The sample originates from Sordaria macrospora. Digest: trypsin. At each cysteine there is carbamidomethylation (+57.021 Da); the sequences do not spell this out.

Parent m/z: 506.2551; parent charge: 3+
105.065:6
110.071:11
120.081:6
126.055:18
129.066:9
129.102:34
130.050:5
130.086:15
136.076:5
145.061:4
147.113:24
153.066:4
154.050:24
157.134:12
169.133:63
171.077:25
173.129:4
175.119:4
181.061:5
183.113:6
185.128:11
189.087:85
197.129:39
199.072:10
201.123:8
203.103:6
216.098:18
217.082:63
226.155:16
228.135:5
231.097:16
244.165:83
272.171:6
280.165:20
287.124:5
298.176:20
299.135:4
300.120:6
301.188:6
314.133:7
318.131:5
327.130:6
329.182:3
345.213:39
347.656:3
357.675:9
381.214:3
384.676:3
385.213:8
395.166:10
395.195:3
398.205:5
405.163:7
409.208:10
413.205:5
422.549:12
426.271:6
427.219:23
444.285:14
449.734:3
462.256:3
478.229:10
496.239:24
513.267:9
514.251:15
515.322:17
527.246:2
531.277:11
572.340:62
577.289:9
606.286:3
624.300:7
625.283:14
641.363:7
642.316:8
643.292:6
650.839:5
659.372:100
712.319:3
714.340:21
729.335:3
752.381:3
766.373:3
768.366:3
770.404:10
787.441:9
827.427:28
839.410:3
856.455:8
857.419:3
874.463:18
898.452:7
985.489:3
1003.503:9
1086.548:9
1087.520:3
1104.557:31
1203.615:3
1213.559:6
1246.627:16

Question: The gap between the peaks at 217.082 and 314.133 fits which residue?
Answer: The interval measures 97.051 and matches proline (P), residue mass 97.053.

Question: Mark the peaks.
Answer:
ion	m/z
y1 +K	147.11
y2 +P	244.17
y3 +T	345.21
y4 +V	444.29
y5 +A	515.32
y6 +G	572.34
y7 +S	659.37
y8 +Q	787.44
y9 +S	874.46
y10 +E	1003.50
y11 +T	1104.56
y12 +V	1203.62
y13++ +P	650.84
b2 +SE	217.08
b3 +P	314.13
b4 +V	413.21
b5 +T	514.25
b6 +E	643.29
y1-H2O	129.10
y1-NH3	130.09
y2-H2O	226.16
y4-H2O	426.27
y7-H2O	641.36
y8-NH3	770.40
y8-H2O++	385.21
y9-H2O	856.46
y10-H2O	985.49
y11-H2O	1086.55
y11-NH3	1087.52
b2-H2O	199.07
b4-H2O	395.20
b5-H2O	496.24
b6-H2O	625.28
b7-H2O	712.32
a2	189.09
internal-GA	129.07
internal-SG	145.06
internal-PV-CO	169.13
internal-VT-CO	173.13
internal-VT-H2O	183.11
internal-PV	197.13
internal-VT	201.12
internal-TE-CO	203.10
internal-SQ	216.10
internal-GAV	228.14
internal-TE	231.10
internal-PVT-H2O	280.17
internal-PVT	298.18
internal-TES-H2O	300.12
internal-TES	318.13
internal-GAVT	329.18
internal-EPVT	427.22

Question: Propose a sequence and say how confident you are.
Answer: SEPVTESQSGAVTPK (confident, 99%)